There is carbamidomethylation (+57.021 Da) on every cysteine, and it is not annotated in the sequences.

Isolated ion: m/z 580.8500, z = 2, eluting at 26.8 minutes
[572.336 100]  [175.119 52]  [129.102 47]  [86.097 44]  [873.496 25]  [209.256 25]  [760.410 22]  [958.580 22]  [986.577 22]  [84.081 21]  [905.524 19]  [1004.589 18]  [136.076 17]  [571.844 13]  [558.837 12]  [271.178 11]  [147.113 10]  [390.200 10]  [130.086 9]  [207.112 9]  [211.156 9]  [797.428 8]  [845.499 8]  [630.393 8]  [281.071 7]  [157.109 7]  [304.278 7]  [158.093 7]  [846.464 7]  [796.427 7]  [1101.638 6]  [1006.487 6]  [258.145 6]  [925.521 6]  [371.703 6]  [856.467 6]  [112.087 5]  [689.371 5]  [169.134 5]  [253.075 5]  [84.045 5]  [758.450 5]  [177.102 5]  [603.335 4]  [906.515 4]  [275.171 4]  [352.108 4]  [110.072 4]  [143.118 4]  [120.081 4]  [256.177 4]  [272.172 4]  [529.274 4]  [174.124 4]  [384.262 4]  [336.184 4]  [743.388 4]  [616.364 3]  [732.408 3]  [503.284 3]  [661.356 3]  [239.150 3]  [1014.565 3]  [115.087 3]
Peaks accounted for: y1 +R at 175.119, y6 at 630.393, y7 +Q at 758.450, y8 +F at 905.524, y9 +V at 1004.589, b2 +RV at 256.177, b6 at 689.371, b7 +A at 760.410, b8 +L at 873.496, b9 +L at 986.577, y1-H2O at 157.109, y1-NH3 at 158.093, y2-NH3 at 271.178, y3-NH3 at 384.262, b2-NH3 at 239.150, b6-H2O^2+ at 336.184, b7-NH3 at 743.388, b7-H2O^2+ at 371.703, b8-NH3 at 856.467, a8 at 845.499, a9 at 958.580, p-H2O^2+ at 571.844, p-NH3^2+ at 572.336, imm. Q-NH3 at 84.045, imm. L/I at 86.097, imm. R-NH3 at 112.087, imm. F at 120.081
Proposed peptide: RVFQGTALLR - 0.99
Modified residues: none; Molecular formula: C52H89N17O13; Theoretical neutral mass: 1159.6826 Da; Precursor mass error: +2.5 ppm; Intensity explained: 59%; Backbone bonds with an ion: 8 of 9

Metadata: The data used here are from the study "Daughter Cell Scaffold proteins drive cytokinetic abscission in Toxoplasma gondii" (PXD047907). The biological material was derived from Toxoplasma gondii GT1. Recorded for this sample: material: tachyzoites. Digestion: trypsin. Spectra from Q Exactive.